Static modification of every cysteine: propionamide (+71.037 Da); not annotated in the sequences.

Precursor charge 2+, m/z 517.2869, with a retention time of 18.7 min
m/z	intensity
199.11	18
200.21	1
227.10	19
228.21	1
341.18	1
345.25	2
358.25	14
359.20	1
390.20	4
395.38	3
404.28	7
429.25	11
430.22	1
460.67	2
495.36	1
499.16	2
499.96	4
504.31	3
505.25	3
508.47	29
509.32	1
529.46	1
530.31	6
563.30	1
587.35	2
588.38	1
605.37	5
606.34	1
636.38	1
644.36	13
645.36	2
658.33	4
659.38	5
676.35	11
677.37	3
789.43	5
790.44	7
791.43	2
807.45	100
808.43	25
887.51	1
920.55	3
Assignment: IIYNTAPNK (prob. 99%)
Calculated mass: 1032.5604 Da; Precursor error: -1.1 ppm; Explained intensity: 93%; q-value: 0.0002; Order not fixed by the main ion series: P7-N8
Fragment annotation: a2 at 199.11; b2 at 227.10; y3 at 358.25; y3+i at 359.20; b3 at 390.20; y7-H2O^2 at 395.38; y7^2 at 404.28; y4 at 429.25; y4+i at 430.22; b4 at 504.31; parent-H2O^2 at 508.47; y5 at 530.31; b5-H2O at 587.35; b5 at 605.37; b5+i at 606.34; y6 at 644.36; y6+i at 645.36; b6-H2O at 658.33; b6-NH3 at 659.38; b6 at 676.35; b6+i at 677.37; y7-H2O at 789.43; y7-NH3 at 790.44; y7-NH3+i at 791.43; y7 at 807.45; y7+i at 808.43; b8 at 887.51; y8 at 920.55

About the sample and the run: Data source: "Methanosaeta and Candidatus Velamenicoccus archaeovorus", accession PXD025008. Sample conditions: run type: fraction series; organism: Methanosaeta and Candidatus Velamenicoccus archaeovorus (enrichment culture); material: cells; medium: methanogenic medium with limonene as carbon source; extract: 10 000 S pellet (10kS cells); fraction: gel slice 02. The proteins underwent trypsin digestion. Instrument: LTQ Orbitrap Velos; fragmentation: CID. MS2 resolution: low (0.5 m/z tolerance).